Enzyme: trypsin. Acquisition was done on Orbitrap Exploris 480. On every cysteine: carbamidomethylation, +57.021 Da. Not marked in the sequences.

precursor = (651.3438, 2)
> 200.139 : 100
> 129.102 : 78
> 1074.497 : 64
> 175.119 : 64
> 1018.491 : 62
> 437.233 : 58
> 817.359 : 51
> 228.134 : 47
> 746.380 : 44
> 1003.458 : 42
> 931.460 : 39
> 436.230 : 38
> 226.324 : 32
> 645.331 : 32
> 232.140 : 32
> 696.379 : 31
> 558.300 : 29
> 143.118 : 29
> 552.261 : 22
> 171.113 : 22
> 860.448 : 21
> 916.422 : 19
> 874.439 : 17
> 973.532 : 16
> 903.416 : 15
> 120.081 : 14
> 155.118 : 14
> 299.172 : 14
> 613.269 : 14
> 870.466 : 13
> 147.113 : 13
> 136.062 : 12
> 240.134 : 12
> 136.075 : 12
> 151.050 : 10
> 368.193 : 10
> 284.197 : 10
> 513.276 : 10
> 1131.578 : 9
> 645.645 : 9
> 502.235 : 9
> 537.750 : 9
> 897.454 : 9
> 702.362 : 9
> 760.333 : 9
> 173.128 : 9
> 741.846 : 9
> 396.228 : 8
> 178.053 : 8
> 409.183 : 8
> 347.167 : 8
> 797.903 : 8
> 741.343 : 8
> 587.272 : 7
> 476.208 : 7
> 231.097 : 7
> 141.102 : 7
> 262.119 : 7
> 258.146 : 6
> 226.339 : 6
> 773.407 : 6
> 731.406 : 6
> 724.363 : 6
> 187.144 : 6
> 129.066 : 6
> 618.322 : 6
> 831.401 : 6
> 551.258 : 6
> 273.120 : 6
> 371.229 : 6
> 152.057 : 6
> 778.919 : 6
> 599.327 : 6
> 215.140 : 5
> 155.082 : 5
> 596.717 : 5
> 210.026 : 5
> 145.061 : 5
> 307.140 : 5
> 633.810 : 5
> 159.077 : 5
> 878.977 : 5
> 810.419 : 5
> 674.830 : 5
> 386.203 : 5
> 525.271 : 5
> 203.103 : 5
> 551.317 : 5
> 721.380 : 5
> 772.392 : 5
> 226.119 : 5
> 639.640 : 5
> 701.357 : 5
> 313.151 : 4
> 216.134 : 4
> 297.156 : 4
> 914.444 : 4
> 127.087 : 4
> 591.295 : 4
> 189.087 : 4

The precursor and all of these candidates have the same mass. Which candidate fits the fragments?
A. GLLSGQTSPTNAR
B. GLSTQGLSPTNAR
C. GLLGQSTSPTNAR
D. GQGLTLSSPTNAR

GLLSGQTSPTNAR, choice A. Tally of matched b and y ions: 11 for A, 6 for B, 8 for C and 3 for D.

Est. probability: 99%
Ions assigned: {"y1": 175.119, "y10": 1018.491, "y7": 746.380, "y9": 931.460, "y6": 645.331, "y5": 558.300, "a2": 143.118, "b2": 171.113, "y8": 874.439, "int(LSG-H2O)": 240.134, "b3": 284.197, "y11": 1131.578, "int(LSG)": 258.146, "int(SGQ)": 273.120, "b4": 371.229, "int(LSGQ)": 386.203, "int(PTN)": 313.151}
Another precursor seems to contribute: NSKIEISELNR (2+), giving y5 618.322, y6 731.406, y7 860.448, y8 973.532